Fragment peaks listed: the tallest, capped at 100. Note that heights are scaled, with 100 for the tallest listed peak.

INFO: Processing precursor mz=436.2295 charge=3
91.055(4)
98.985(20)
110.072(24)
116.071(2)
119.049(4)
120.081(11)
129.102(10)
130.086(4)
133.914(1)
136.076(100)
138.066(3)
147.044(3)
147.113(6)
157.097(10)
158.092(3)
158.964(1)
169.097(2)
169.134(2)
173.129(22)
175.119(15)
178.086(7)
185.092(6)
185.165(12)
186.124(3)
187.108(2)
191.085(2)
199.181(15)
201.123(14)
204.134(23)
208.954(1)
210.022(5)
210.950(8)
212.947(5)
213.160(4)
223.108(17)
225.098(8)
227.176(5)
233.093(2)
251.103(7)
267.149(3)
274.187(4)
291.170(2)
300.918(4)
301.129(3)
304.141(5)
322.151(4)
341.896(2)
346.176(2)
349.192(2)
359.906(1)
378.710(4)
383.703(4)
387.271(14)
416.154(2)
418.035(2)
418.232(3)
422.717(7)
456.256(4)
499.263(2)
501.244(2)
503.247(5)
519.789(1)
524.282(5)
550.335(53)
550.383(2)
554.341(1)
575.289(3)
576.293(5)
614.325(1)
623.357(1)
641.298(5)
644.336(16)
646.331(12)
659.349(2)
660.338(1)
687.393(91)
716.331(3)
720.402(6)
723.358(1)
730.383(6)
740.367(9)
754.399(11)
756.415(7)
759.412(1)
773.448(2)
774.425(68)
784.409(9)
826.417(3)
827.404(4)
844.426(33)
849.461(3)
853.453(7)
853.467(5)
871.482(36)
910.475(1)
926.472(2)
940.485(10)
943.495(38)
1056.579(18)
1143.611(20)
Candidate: YSLVNARPSDGK [99%]
Elemental formula: C56H91N17O19; Monoisotopic mass: 1305.6677 Da; Backbone bonds with an ion: 9 of 11; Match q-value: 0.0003; From protein: Peptide/opine/nickel ABC uptake transporter, substrate-binding protein (NVIE_016160, A0A060HK31); Taxon: Nitrososphaera viennensis; Measured neutral mass: 1305.667 Da; Order taken from the database: P8-D10
Assignments: y1-H2O = 129.102; y1-NH3 = 130.086; Imm-Y = 136.076; y1 = 147.113; y2-H2O = 186.124; y2-NH3 = 187.108; y2 = 204.134; a2 = 223.108; b2-H2O = 233.093; b2 = 251.103; b3-H2O = 346.176; y8++ = 422.717; y5 = 503.247; y10-H2O++ = 519.789; y6 = 659.349; y7 = 730.383; y8-H2O = 826.417; y8-NH3 = 827.404; y8 = 844.426; y9-NH3 = 926.472; y9 = 943.495; y10 = 1056.579; y11 = 1143.611

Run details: The sample originates from Nitrososphaera viennensis EN76. Conditions of this sample: strain: EN76; material: membrane fraction; medium: freshwater medium with ammonium chloride and pyruvate; setting: continuous bioreactor culture; extract: n-dodecyl-beta-D-maltoside solubilised membrane proteins, gel bands. The protein sample was treated with trypsin for digestion. Acquired on Q Exactive HF. Fragments with a clear isotope pattern were recalculated as singly charged ions.